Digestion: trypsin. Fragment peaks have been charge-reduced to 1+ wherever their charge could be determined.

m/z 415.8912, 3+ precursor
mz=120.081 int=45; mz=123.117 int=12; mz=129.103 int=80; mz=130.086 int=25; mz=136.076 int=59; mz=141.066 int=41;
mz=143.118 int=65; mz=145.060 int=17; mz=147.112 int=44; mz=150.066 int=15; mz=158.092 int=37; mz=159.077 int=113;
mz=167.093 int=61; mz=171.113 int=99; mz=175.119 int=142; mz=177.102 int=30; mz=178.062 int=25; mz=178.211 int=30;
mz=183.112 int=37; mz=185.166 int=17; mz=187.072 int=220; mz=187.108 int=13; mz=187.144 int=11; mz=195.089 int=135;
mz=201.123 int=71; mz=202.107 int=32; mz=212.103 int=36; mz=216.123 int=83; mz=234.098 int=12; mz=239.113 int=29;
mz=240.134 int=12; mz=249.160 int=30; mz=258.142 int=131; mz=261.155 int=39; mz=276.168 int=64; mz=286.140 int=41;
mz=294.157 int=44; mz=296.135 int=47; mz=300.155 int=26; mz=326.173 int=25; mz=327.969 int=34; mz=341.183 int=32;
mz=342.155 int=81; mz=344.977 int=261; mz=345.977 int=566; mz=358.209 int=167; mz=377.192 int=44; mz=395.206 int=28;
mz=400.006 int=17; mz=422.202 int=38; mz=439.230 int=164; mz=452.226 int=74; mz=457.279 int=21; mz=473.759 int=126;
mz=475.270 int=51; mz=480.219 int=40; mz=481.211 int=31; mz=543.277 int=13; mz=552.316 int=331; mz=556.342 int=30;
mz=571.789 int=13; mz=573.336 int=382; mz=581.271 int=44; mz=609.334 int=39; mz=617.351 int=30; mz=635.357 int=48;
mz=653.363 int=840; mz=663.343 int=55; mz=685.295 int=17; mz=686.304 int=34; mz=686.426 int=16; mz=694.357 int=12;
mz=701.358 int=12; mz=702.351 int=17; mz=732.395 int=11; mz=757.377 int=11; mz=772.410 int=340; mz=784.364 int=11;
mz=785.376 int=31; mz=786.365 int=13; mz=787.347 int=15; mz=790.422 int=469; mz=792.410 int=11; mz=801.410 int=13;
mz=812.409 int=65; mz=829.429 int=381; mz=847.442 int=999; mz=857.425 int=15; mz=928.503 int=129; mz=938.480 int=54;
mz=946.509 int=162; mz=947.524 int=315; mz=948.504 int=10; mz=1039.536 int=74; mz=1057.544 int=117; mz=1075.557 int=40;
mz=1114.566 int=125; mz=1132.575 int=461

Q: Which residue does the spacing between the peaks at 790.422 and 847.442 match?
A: A difference of 57.020 is observed; it matches glycine (G), residue mass 57.021.

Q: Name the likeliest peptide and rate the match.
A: LGEVGHTLYTR - almost certain, 99%

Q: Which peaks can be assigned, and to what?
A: [(847.442, "y(7)"), (653.363, "y(5)"), (790.422, "y(6)"), (1132.575, "y(10)"), (829.429, "y(7)-18"), (772.410, "y(6)-18"), (552.316, "y(4)"), (187.072, "internal-GE"), (439.230, "y(3)"), (946.509, "y(8)"), (175.119, "y(1)"), (195.089, "internal-GH"), (928.503, "y(8)-18"), (473.759, "y(8)^2+"), (1114.566, "y(10)-18"), (1057.544, "y(9)-18"), (159.077, "internal-GE-28"), (171.113, "b(2)"), (143.118, "a(2)"), (276.168, "y(2)"), (167.093, "internal-GH-28"), (136.076, "imm Y"), (635.357, "y(5)-18"), (296.135, "internal-GHT"), (294.157, "internal-VGH"), (286.140, "internal-GEV"), (1075.557, "y(9)"), (422.202, "y(3)-17"), (158.092, "y(1)-17"), (239.113, "internal-HT"), (395.206, "internal-VGHT"), (300.155, "b(3)"), (694.357, "b(7)")]

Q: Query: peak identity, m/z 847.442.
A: The signal at m/z 847.442 corresponds to y(7), namely the last 7 residues (GHTLYTR), charge 1+.

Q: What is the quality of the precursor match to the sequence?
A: The theoretical m/z is 415.8911, which gives an error of +0.3 ppm.